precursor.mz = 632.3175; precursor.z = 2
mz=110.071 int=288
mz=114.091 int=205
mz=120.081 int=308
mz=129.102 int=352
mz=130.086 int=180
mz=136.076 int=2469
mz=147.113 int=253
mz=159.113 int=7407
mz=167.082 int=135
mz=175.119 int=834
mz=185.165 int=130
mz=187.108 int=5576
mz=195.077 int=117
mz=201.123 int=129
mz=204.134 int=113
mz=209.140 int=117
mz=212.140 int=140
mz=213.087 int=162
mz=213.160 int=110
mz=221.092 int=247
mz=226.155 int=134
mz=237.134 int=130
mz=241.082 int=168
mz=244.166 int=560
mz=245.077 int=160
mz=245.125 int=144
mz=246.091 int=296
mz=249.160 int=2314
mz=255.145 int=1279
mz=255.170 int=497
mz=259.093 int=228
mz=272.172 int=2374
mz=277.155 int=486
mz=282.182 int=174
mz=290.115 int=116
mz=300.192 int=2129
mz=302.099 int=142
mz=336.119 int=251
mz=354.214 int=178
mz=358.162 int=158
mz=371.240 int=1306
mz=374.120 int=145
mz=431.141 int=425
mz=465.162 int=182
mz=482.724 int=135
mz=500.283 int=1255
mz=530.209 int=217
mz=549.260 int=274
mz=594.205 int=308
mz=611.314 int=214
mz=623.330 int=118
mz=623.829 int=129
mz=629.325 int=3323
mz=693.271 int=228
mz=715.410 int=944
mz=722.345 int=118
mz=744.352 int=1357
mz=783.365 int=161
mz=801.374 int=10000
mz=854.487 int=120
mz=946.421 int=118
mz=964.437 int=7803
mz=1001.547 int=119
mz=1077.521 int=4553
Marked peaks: {"801.374": "y7", "964.437": "y8", "159.113": "a2", "187.108": "b2", "1077.521": "y9", "629.325": "y5", "136.076": "imm Y", "272.172": "y2", "249.160": "internal LY-28", "300.192": "b3", "744.352": "y6", "371.240": "y3", "255.145": "y2-17", "500.283": "y4", "175.119": "y1", "277.155": "internal LY", "431.141": "internal GDEE", "336.119": "internal YGD", "221.092": "internal YG", "259.093": "internal EE", "611.314": "y5-18", "465.162": "internal YGDE", "354.214": "y3-17", "282.182": "b3-18", "241.082": "internal EE-18", "783.365": "y7-18", "245.077": "internal DE", "358.162": "internal EEV", "374.120": "internal DEE", "302.099": "internal GDE", "482.724": "y8^2", "185.165": "internal VL-28", "946.421": "y8-18", "213.160": "internal VL"}
Top candidate: SVLYGDEEVPR 0.99
PTMs: none; Precursor mass error: +4.9 ppm; Share of listed intensity explained: 89%; Source protein: Filamin-A (FLNA, P21333); Protein's organism: Homo sapiens; Measured neutral mass: 1262.620 Da

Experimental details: This one is from Homo sapiens. Experimental condition: clinical group: histologically normal; time: adult; material: gallbladder; extract: basic reversed-phase peptide fractionation; method: basic reversed-phase fractionation, LTQ Orbitrap Elite; fraction: 19. Fragmentation | HCD.